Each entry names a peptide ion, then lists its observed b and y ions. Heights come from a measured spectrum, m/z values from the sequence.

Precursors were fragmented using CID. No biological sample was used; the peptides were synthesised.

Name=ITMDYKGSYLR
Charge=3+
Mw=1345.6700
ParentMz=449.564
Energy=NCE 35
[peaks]
1) {215.139, 0.07} b2
2) {362.211, 0.01} y6++
3) {461.206, 0.05} b4
4) {501.256, 0.05} y8++
5) {566.776, 1.00} y9++
6) {595.320, 0.11} y5
7) {617.300, 0.25} y10++

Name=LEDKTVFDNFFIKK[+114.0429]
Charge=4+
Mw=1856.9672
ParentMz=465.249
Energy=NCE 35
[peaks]
1) {243.134, 0.06} b2
2) {261.156, 0.01} y1
3) {325.205, 0.02} y4++
4) {343.690, 0.02} b6++
5) {389.251, 0.03} y2
6) {391.541, 0.06} y8+++
7) {398.739, 0.02} y5++
8) {455.761, 0.01} y6++
9) {500.945, 0.03} y11+++
10) {502.335, 0.08} y3
11) {513.274, 0.03} y7++
12) {531.759, 0.05} b9++
13) {533.280, 0.02} b13+++
14) {539.287, 0.19} y12+++
15) {582.302, 1.00} y13+++
16) {587.304, 0.10} b5
17) {605.293, 0.04} b10++
18) {649.403, 0.07} y4
19) {686.372, 0.02} b6
20) {686.867, 0.01} y10++
21) {750.914, 0.02} y11++

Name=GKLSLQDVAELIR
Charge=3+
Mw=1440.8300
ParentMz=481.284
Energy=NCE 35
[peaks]
1) {175.119, 0.07} y1
2) {186.124, 0.16} b2
3) {201.147, 0.04} y3++
4) {265.668, 0.02} y4++
5) {288.203, 0.22} y2
6) {299.208, 0.02} b3
7) {301.187, 0.17} y5++
8) {314.195, 0.09} b6++
9) {350.721, 0.06} y6++
10) {371.708, 0.08} b7++
11) {386.240, 0.04} b4
12) {401.287, 0.28} y3
13) {408.235, 0.06} y7++
14) {421.243, 0.57} b8++
15) {456.761, 0.32} b9++
16) {472.264, 0.07} y8++
17) {499.324, 0.08} b5
18) {521.282, 0.12} b10++
19) {528.806, 0.04} y9++
20) {530.330, 0.53} y4
21) {572.322, 0.02} y10++
22) {577.824, 0.23} b11++
23) {601.367, 1.00} y5
24) {627.382, 0.07} b6
25) {628.864, 0.06} y11++
26) {634.366, 0.06} b12++
27) {700.435, 0.05} y6
28) {742.409, 0.10} b7
29) {815.462, 0.09} y7
30) {841.478, 0.11} b8
31) {912.515, 0.03} b9

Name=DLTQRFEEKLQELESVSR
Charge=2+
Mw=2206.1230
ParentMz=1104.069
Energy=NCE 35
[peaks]
1) {448.251, 0.07} y4
2) {577.294, 0.01} y5
3) {614.326, 0.03} b5
4) {690.378, 0.07} y6
5) {761.394, 0.01} b6
6) {819.421, 0.02} y7
7) {875.460, 0.03} y14++
8) {890.437, 0.09} b7
9) {939.489, 0.02} y15++
10) {947.479, 0.03} y8
11) {990.013, 0.03} y16++
12) {1017.013, 0.02} b17++
13) {1019.479, 0.10} b8
14) {1046.555, 1.00} y17++
15) {1060.563, 0.06} y9
16) {1147.574, 0.03} b9
17) {1188.658, 0.13} y10
18) {1260.658, 0.02} b10
19) {1317.701, 0.10} y11
20) {1388.717, 0.02} b11
21) {1446.743, 0.02} y12
22) {1517.759, 0.05} b12
23) {1593.812, 0.06} y13
24) {1759.886, 0.05} b14

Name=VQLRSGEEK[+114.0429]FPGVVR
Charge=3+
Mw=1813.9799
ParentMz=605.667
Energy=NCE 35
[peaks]
1) {228.134, 0.07} b2
2) {264.169, 0.08} y5++
3) {274.187, 0.03} y2
4) {337.703, 0.03} y6++
5) {341.218, 0.02} b3
6) {373.256, 0.02} y3
7) {430.277, 0.07} y4
8) {458.772, 0.09} y7++
9) {497.319, 0.08} b4
10) {523.293, 0.05} y8++
11) {527.330, 1.00} y5
12) {571.302, 0.19} b9++
13) {584.352, 0.06} b5
14) {587.814, 0.11} y9++
15) {616.325, 0.02} y10++
16) {641.373, 0.03} b6
17) {644.836, 0.33} b10++
18) {659.841, 0.01} y11++
19) {674.398, 0.29} y6
20) {693.362, 0.04} b11++
21) {721.873, 0.02} b12++
22) {737.892, 0.03} y12++
23) {770.416, 0.10} b7
24) {771.407, 0.09} b13++
25) {794.434, 0.56} y13++
26) {820.941, 0.07} b14++
27) {858.463, 0.06} y14++
28) {899.458, 0.13} b8
29) {916.536, 0.07} y7
30) {1141.596, 0.02} b9
31) {1288.664, 0.02} b10

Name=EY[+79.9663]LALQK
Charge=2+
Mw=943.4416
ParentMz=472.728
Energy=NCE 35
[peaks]
1) {147.113, 0.10} y1
2) {275.171, 0.59} y2
3) {373.080, 0.24} b2
4) {388.255, 1.00} y3
5) {408.207, 0.02} y6++
6) {459.293, 0.39} y4
7) {486.164, 0.03} b3
8) {557.201, 0.03} b4
9) {572.377, 0.27} y5
10) {670.285, 0.06} b5
11) {798.343, 0.03} b6
12) {815.406, 0.02} y6

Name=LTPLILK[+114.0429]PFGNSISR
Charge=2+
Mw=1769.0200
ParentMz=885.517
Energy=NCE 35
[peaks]
1) {312.192, 0.01} b3
2) {425.276, 0.05} b4
3) {462.267, 0.02} y4
4) {538.360, 0.10} b5
5) {560.299, 0.03} y9++
6) {576.310, 0.03} y5
7) {616.841, 0.04} y10++
8) {633.331, 0.18} y6
9) {651.444, 0.11} b6
10) {673.383, 0.06} y11++
11) {754.945, 0.02} b13++
12) {778.451, 0.92} y13++
13) {780.400, 0.06} y7
14) {798.461, 0.02} b14++
15) {828.975, 0.16} y14++
16) {877.453, 1.00} y8
17) {893.582, 0.15} b7
18) {1119.591, 0.36} y9
19) {1137.703, 0.03} b9
20) {1194.724, 0.02} b10
21) {1232.675, 0.31} y10
22) {1308.767, 0.02} b11
23) {1345.759, 0.08} y11
24) {1458.843, 0.01} y12
25) {1508.884, 0.02} b13
26) {1555.896, 0.02} y13
27) {1595.916, 0.02} b14

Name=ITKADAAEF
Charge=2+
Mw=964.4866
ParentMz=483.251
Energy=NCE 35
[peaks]
1) {166.086, 0.39} y1
2) {215.139, 0.11} b2
3) {295.129, 0.10} y2
4) {336.190, 0.03} b7++
5) {343.234, 0.05} b3
6) {366.166, 0.06} y3
7) {400.711, 0.37} b8++
8) {414.271, 0.03} b4
9) {426.709, 0.03} y8++
10) {437.203, 0.06} y4
11) {529.298, 0.10} b5
12) {552.230, 0.02} y5
13) {600.335, 0.11} b6
14) {623.267, 0.08} y6
15) {671.372, 0.32} b7
16) {751.362, 0.32} y7
17) {800.415, 1.00} b8
18) {852.410, 0.08} y8

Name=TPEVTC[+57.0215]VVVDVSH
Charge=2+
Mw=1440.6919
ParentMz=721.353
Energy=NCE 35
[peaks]
1) {243.109, 0.11} y2
2) {328.150, 0.18} b3
3) {342.177, 0.12} y3
4) {427.219, 0.22} b4
5) {457.204, 0.31} y4
6) {457.724, 0.07} y8++
7) {508.247, 0.04} y9++
8) {528.266, 0.08} b5
9) {556.273, 0.31} y5
10) {622.303, 0.05} y11++
11) {655.341, 0.44} y6
12) {670.829, 0.31} y12++
13) {688.297, 0.07} b6
14) {754.409, 0.21} y7
15) {787.365, 0.17} b7
16) {886.434, 0.21} b8
17) {914.440, 0.40} y8
18) {985.502, 0.19} b9
19) {1015.488, 1.00} y9
20) {1100.529, 0.19} b10
21) {1114.556, 0.27} y10
22) {1199.598, 0.10} b11
23) {1243.599, 0.10} y11
24) {1286.630, 0.05} b12